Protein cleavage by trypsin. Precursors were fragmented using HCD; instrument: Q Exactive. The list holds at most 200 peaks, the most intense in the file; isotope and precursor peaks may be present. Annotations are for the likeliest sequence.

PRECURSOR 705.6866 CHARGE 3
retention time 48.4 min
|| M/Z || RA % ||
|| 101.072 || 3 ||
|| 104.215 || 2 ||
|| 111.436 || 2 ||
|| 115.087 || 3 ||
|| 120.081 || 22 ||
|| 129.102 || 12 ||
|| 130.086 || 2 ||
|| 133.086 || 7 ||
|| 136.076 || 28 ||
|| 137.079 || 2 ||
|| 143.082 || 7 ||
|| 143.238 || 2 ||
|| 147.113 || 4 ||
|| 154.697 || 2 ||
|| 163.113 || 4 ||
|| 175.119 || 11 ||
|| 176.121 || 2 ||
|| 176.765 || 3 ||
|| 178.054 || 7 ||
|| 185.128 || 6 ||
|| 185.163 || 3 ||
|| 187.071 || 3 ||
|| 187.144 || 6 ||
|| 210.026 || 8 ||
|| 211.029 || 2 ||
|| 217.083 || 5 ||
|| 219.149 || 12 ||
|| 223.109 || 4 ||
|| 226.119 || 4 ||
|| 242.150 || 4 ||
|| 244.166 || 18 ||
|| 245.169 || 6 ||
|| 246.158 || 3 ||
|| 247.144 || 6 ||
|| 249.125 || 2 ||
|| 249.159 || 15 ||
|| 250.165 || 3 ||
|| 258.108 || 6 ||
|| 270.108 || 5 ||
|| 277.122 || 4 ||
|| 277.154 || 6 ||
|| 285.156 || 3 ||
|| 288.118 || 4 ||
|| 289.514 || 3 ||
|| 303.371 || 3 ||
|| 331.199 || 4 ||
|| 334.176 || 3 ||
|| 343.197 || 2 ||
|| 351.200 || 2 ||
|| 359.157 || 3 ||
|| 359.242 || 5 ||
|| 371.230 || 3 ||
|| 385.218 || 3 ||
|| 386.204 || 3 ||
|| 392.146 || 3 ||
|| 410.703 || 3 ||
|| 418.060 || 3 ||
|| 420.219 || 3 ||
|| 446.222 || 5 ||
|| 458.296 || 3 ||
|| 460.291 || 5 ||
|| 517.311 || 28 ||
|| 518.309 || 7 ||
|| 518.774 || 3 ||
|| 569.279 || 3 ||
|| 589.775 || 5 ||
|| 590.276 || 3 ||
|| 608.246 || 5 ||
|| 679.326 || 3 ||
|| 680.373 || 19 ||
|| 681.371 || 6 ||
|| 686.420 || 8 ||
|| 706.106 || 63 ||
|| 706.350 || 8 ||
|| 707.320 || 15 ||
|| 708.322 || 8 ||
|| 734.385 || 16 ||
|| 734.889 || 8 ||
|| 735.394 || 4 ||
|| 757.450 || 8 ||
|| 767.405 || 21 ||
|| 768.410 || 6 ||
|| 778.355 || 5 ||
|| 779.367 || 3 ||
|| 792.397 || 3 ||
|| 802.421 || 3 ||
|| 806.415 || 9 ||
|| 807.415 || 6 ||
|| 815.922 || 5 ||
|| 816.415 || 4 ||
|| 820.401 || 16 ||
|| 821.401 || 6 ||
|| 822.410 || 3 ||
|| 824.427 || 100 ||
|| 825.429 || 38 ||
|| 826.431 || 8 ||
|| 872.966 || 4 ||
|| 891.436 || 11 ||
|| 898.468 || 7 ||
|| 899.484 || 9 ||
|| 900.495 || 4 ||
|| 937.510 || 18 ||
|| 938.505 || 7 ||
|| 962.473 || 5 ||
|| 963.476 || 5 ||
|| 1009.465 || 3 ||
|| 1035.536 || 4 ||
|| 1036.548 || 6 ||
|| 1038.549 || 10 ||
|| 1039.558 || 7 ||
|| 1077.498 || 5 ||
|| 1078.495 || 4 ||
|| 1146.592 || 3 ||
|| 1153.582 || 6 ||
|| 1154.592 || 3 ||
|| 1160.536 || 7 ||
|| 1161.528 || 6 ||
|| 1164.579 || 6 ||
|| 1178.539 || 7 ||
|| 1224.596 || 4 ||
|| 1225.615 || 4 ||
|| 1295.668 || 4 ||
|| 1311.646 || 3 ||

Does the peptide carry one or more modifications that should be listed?
Yes, record carbamidomethylation on C5.

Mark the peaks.
internal AA-CO 115.087, imm F 120.081, imm Y 136.076, imm Y isotope 137.079, internal AA 143.082, y1 175.119, y1 isotope 176.121, internal IA 185.128, internal AD 187.071, internal DT 217.083, y2 246.158, internal AAD 258.108, internal ADT-H2O 270.108, internal ADT 288.118, internal GTLA 343.197, internal AADT 359.157, y3 359.242, b7^2+ 410.703, b8^2+ 446.222, y4 460.291, y5 517.311, y5 isotope 518.309, b11^2+ 589.775, b11^2+ isotope 590.276, b5 608.246, a6 679.326, y6 680.373, y6 isotope 681.371, b6 707.320, b6 isotope 708.322, y7 767.405, y7 isotope 768.410, y8-H2O 806.415, y8-H2O isotope 807.415, b7 820.401, b7 isotope 821.401, b7 2nd isotope 822.410, y8 824.427, y8 isotope 825.429, y8 2nd isotope 826.431, b8 891.436, y9 937.510, y9 isotope 938.505, b9 962.473, b9 isotope 963.476, y10 1038.549, y10 isotope 1039.558, b10 1077.498, b10 isotope 1078.495, y11 1153.582, y11 isotope 1154.592, b11-H2O 1160.536, b11 1178.539, y13 1295.668

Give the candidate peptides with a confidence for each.
FDKGC[Carbamidomethyl]VIAADTLGSYGTLAR
Estimated confidence: high

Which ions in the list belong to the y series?
y1, y2, y3, y4, y5, y6, y7, y8, y9, y10, y11 and y13.

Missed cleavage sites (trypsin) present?
1: after K3.